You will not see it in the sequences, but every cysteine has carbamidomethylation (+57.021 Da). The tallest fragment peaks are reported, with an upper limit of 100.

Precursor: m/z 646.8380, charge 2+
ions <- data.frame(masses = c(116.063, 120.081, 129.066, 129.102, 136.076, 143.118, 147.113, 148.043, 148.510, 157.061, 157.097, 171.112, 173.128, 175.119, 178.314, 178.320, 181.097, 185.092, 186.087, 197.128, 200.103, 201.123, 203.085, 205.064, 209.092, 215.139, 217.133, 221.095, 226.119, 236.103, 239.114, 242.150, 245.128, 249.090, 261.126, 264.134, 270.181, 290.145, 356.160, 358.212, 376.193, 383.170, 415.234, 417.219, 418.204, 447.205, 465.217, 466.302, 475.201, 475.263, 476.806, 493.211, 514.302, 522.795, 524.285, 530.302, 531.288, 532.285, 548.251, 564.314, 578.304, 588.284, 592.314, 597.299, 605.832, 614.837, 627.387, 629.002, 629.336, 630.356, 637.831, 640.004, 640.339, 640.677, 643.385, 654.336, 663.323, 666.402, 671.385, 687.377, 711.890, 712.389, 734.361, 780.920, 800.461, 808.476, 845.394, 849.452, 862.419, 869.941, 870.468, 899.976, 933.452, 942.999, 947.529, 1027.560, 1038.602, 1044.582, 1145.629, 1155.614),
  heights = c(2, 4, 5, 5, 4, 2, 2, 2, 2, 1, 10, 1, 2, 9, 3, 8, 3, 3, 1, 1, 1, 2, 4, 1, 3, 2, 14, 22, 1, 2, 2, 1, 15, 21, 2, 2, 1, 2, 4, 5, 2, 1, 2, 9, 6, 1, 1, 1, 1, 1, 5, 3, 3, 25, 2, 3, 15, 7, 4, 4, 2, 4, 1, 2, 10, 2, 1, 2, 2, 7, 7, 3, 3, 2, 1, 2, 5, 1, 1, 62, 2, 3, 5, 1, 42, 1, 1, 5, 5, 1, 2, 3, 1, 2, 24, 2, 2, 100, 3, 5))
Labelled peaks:
  175.119 y1
  290.145 y2
  418.204 y3
  531.288 y4
  630.356 y5
  687.377 y6
  800.461 y7
  947.529 y8
  1044.582 y9
  522.795 y9++
  1145.629 y10
  249.090 b2
  493.211 b4
  663.323 b6
  1027.560 y9-NH3
  564.314 y10-H2O++
  185.092 b2-CH4SO
  475.201 b4-H2O
  588.284 b5-H2O
  221.095 a2
  465.217 a4
  614.837 p-CH4SO++
  637.831 p-H2O++
  129.102 internal-GV-CO
  143.118 internal-LG-CO
  157.097 internal-GV
  171.112 internal-LG
  217.133 internal-PF-CO
  242.150 internal-LQ
  245.128 internal-PF
  270.181 internal-LGV
  358.212 internal-PFL
  415.234 internal-PFLG
  514.302 internal-PFLGV
  627.387 internal-PFLGVL
  120.081 Imm-F
Interpretation: M(+15.99)TPFLGVLQDR
Confidence: very strong
Next best: nothing close
Modified residues: oxidation on M1 | Elemental formula: C57H93N15O17S | Bond coverage: 10 of 10 | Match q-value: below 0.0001 | Measured neutral mass: 1291.661 Da | Residues the ladder does not order: none

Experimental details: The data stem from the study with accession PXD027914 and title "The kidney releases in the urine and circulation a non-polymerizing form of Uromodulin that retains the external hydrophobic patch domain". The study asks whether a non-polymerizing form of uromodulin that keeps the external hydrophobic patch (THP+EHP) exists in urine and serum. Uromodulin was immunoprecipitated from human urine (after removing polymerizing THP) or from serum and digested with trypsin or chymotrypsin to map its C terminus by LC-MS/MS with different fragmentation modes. The sample: organism: Homo sapiens; method: Orbitrap Fusion Lumos, trypsin digest, EThcD. Cleaved with trypsin. Fragmentation = HCD.